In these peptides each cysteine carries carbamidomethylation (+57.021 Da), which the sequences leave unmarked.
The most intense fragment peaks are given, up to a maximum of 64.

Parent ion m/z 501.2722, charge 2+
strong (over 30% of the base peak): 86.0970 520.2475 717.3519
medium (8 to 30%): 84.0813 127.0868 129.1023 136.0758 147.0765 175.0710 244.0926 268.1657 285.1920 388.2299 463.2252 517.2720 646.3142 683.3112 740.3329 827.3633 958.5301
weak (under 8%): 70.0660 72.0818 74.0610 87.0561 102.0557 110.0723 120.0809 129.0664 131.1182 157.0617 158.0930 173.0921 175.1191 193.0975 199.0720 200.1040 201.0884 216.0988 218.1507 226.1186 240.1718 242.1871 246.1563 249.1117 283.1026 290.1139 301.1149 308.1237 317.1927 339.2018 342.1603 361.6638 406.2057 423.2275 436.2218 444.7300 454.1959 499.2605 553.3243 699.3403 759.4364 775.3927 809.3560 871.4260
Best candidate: LK(+43.01)AEEAAAR
Est. probability: 0.90
PTMs: carbamylation on K2
Elemental formula: C41H72N14O15
Calculated monoisotopic mass: 1000.5302 Da
Backbone bonds with an ion: 8 of 8
Residues the ladder does not order: none
Annotated peaks: {"y7": 717.3519, "L/I immonium": 86.0970, "y6": 646.3142, "y5": 517.2720, "y4": 388.2299, "b2-NH3": 268.1657, "b2": 285.1920, "y8-NH3": 871.4260, "y1": 175.1191, "E immonium": 102.0557, "b3-NH3": 339.2018, "y8++": 444.7300, "y7-H2O": 699.3403, "y3": 317.1927, "y2": 246.1563, "y5-H2O": 499.2605, "AE-CO internal": 173.0921, "y1-NH3": 158.0930, "AE internal": 201.0884}

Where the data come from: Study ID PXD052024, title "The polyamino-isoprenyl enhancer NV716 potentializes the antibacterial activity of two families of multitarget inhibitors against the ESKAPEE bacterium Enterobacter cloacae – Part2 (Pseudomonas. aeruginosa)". The origin of the sample is Pseudomonas aeruginosa BWHPSA046. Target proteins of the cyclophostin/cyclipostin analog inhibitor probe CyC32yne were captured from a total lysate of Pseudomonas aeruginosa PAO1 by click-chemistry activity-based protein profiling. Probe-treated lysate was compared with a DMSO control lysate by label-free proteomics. Sample conditions: strain: PAO1; material: total cell lysate; extract: streptavidin enrichment of desthiobiotin-clicked proteins. Proteolysis: trypsin. Note that the instrument was Q Exactive Plus. Fragment m/z values are singly charged equivalents where a charge could be assigned, and as recorded otherwise.